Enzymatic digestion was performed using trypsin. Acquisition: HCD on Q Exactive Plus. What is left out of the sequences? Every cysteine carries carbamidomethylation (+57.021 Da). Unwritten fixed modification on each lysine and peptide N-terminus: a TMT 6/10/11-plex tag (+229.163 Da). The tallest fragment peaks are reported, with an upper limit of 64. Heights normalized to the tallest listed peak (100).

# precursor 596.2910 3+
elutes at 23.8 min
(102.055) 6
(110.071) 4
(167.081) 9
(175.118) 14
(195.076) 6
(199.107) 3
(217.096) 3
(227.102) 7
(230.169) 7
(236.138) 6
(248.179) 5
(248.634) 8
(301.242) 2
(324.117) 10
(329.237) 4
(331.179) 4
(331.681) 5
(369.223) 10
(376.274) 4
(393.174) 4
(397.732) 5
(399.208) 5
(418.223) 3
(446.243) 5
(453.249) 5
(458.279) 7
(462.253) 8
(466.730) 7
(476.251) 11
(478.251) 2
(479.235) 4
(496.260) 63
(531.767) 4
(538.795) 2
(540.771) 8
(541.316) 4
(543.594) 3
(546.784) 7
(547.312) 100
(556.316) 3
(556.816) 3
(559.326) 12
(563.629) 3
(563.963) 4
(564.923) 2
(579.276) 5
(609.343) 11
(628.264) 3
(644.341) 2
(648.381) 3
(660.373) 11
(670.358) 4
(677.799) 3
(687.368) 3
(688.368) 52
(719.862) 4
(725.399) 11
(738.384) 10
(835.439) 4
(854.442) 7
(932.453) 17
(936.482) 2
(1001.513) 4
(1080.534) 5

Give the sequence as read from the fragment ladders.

The neutral mass calculated from the precursor m/z 596.2910 and charge 3+ is 1785.851 Da.

Here is the y series, read from the C-terminus and starting from water plus a proton (19.018):
y1 175.118: +156.100 = R
y3 399.208: +224.090 = perhaps H + S (order unknown)
y4 496.260: +97.052 = P
y5 609.343: +113.083 = L/I
y6 738.384: +129.041 = E
y7 835.439: +97.055 = P
Whole peptide (MH+) minus the last y ion: 951.42 = a gap of unknown composition

b series | from N-terminus | start H+ (1.007):
b1 329.237: +328.230 = V with the terminal +229.16
b2 458.279: +129.042 = E
b3 559.326: +101.047 = T
b4 688.368: +129.042 = E

b 688.368 plus y 835.439 differs from the neutral mass plus two protons by 264.06 = a gap of unknown composition

Combined: VETE[264.06]PELP[224.090]R. These steps give only the mass of each gap. Any L could be I.

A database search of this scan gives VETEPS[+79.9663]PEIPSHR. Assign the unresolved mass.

Gap 264.06 -> PS[+79.9663] (264.051)
Gap 224.090 -> SH (224.091)
Whole peptide: calculated 1785.850 Da, measured 1785.851.

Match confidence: very strong, 99%
Marked peaks:
  102.055 immonium E
  110.071 immonium H
  175.118 y(1)
  199.107 internal EP-CO
  227.102 internal EP
  230.169 cleaved tag
  248.634 y(4)++
  301.242 a(1)
  329.237 b(1)
  399.208 y(3)
  418.223 y(7)++
  458.279 b(2)
  478.251 y(4)-H2O
  479.235 y(4)-NH3
  496.260 y(4)
  541.316 b(3)-H2O
  559.326 b(3)
  563.629 precursor-H3PO4+++
  563.963 precursor-H3PO4+++ iso1
  609.343 y(5)
  660.373 a(4)
  670.358 b(4)-H2O
  688.368 b(4)
  738.384 y(6)
  835.439 y(7)
  854.442 b(6)-H3PO4
  1001.513 y(9)-H3PO4
  1080.534 b(8)-H3PO4